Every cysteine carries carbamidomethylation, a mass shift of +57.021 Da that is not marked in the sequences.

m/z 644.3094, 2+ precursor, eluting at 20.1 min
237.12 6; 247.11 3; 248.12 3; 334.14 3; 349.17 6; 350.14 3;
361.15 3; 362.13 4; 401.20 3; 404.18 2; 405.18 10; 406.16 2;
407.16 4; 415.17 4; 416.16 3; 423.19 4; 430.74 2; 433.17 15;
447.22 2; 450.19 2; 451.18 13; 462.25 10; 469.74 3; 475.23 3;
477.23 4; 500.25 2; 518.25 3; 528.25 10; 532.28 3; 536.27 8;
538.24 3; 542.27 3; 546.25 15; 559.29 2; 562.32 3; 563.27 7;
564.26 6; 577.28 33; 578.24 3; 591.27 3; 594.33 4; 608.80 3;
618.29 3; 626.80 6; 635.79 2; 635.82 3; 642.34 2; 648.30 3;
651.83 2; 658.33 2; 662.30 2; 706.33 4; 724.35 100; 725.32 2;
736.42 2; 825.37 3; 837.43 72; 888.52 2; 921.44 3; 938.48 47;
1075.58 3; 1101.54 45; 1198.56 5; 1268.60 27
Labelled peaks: 724.35 y6, 837.43 y7, 938.48 y8, 1101.54 y9, 577.28 y5, 433.17 b4-H2O, 546.25 b5-H2O, 451.18 b4, 462.25 y4, 536.27 a5, 564.26 b5, 349.17 y3, 1198.56 y10-H2O, 706.33 y6-H2O, 477.23 internal TLFD, 423.19 a4, 350.14 b3, 921.44 b8-H2O, 469.74 y8^2+, 542.27 y9-H2O^2+, 635.79 parent-NH3^2+
Proposed sequence: AN[Deamidated]YTLFDLSDK, strong
Chemical formula: C58H86N12O21 | Calculated monoisotopic mass: 1286.6030 Da | Precursor mass error: +0.9 ppm | Bond coverage: 7 of 10 | Taxon: Akkermansia muciniphila | Observed mass: 1286.604 Da | Residues whose order the peaks leave open: A1-N2, S9-K11

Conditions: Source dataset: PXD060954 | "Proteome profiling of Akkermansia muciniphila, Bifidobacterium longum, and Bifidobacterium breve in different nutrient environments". Species: Akkermansia muciniphila ATCC BAA-835. Conditions of this sample: strain: ATCC BAA-835; treatment: monoculture; medium: BHI base medium; material: cell pellet; time: 24 h. The protease here was trypsin. The instrument in this experiment was timsTOF Pro.